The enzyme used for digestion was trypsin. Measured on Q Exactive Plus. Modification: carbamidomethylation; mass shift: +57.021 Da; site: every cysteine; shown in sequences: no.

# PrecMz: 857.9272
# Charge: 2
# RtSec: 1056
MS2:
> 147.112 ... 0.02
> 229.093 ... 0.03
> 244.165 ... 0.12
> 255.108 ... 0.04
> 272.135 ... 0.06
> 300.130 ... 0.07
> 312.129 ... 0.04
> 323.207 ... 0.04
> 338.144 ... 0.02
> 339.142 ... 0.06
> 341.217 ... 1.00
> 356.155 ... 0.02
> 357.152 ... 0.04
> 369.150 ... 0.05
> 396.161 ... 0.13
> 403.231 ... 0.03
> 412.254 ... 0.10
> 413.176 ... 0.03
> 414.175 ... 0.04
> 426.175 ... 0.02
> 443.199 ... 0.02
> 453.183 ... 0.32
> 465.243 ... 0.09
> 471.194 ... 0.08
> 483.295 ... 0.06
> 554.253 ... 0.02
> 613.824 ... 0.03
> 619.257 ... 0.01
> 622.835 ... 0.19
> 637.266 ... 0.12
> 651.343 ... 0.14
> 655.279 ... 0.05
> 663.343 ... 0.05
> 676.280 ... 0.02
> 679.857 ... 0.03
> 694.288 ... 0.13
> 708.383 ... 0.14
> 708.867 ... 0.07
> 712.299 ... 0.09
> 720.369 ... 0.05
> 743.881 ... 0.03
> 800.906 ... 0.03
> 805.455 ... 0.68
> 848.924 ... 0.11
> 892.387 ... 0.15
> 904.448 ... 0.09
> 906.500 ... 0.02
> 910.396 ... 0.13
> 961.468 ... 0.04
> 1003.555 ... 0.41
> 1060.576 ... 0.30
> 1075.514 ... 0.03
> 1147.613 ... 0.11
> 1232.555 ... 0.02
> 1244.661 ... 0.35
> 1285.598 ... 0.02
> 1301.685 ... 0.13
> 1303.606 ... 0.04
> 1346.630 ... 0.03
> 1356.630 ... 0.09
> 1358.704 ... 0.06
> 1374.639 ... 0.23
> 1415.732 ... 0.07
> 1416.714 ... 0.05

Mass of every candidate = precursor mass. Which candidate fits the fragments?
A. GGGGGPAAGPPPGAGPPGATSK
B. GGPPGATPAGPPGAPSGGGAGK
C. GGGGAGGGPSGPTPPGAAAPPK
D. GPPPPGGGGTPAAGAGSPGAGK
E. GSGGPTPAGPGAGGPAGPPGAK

C
The number of matched b and y ions is 4 for A, 2 for B, 30 for C, 1 for D and 3 for E.

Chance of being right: 99%
Fragment ions: 341.217 is y3+ | 805.455 is y9+ | 1003.555 is y11+ | 1244.661 is y14+ | 453.183 is b8-H2O+ | 1060.576 is y12+ | 1374.639 is b19+ | 622.835 is y14++ | 892.387 is b13-H2O+ | 651.343 is y15++ | 910.396 is b13+ | 1301.685 is y15+ | 396.161 is b7-H2O+ | 694.288 is b11-H2O+ | 244.165 is y2+ | 637.266 is b10-H2O+ | 1147.613 is y13+ | 848.924 is precursor-H2O++ | 412.254 is y4+ | 1356.630 is b19-H2O+ | 465.243 is int(PPGAAA) | 712.299 is b11+ | 471.194 is b8+ | 300.130 is b5+ | 1415.732 is y17+ | 1358.704 is y16+ | 272.135 is a5+ | 339.142 is b6-H2O+ | 483.295 is y5+ | 655.279 is b10+ | 357.152 is b6+ | 323.207 is y3-H2O+ | 1303.606 is b18+ | 414.175 is b7+ | 679.857 is y16++ | 800.906 is y20++ | 229.093 is b4+ | 743.881 is y18++ | 613.824 is y14-H2O++ | 443.199 is a8+ | 906.500 is y10+ | 1232.555 is b17+ | 147.112 is y1+ | 1285.598 is b18-H2O+